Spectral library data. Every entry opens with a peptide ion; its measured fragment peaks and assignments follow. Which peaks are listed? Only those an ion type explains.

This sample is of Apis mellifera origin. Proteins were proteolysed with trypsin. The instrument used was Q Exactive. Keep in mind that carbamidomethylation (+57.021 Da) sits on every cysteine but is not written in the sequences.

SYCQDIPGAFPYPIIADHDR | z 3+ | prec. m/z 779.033
120.081	13	imm. F
133.043	15	imm. C(cam)
136.076	8	imm. Y
155.081	9	int. PG
175.119	8	y1
183.149	5	int. IP-CO
211.144	5	int. IP
223.107	14	a2
226.118	36	int. PGA
233.128	10	int. PY-CO
244.094	3	int. QD
245.128	2	int. FP
251.103	4	b2
261.124	5	int. PY
289.096	10	int. CQ
324.100	2	int. YC
357.175	3	int. QDI
373.187	14	int. PGAF
404.123	27	int. CQD
408.190	2	int. FPY
410.177	2	y3-NH3
411.131	6	b3
427.205	26	y3
470.239	3	int. PGAFP
471.257	2	int. PYPI
510.289	2	int. PIIAD
517.204	3	int. CQDI
542.231	3	y4
613.267	11	y5
633.300	5	int. PGAFPY
636.208	2	b5-H2O
654.218	8	b5
726.353	17	y6
767.303	2	b6
839.438	6	y7
918.475	2	y8-H2O
919.459	3	y8-NH3
936.489	85	y8
1099.553	16	y9
1179.581	3	y10-NH3
1196.605	100	y10
1343.685	9	y11
1568.790	14	y14
Match confidence: 99%

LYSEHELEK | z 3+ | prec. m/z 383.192
110.072	25	imm. H
129.102	37	y1-H2O
130.086	24	y1-NH3
136.076	100	imm. Y
147.113	28	y1
215.139	4	int. EL-CO
243.134	4	int. EL
249.099	7	int. EH-H2O
249.160	14	a2
258.145	10	y2-H2O
259.124	3	y2-NH3
267.108	19	int. EH
276.156	5	y2
336.128	4	int. SEH-H2O
354.140	10	int. SEH
362.181	8	int. HEL-H2O
378.139	5	int. EHE-H2O
380.192	5	int. HEL
389.241	7	y3
396.150	6	int. EHE
436.211	5	y7(2+)
483.185	18	int. SEHE
500.271	5	y4-H2O
509.237	8	y8-NH3(2+)
518.279	12	y4
655.340	26	y5
784.379	6	y6
871.409	13	y7
Match confidence: 99%

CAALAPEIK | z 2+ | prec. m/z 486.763
129.102	83	y1-H2O
130.087	26	y1-NH3
133.043	29	a1
147.113	54	y1
204.080	100	a2
232.075	43	b2
242.186	11	y2-H2O
256.164	10	int. AAL
260.196	71	y2
298.139	34	int. APE
303.112	67	b3
340.186	42	int. PEI
371.229	11	y7(2+)
411.224	14	int. LAPE
557.327	47	y5
670.417	28	y6
741.454	46	y7
Match confidence: 99%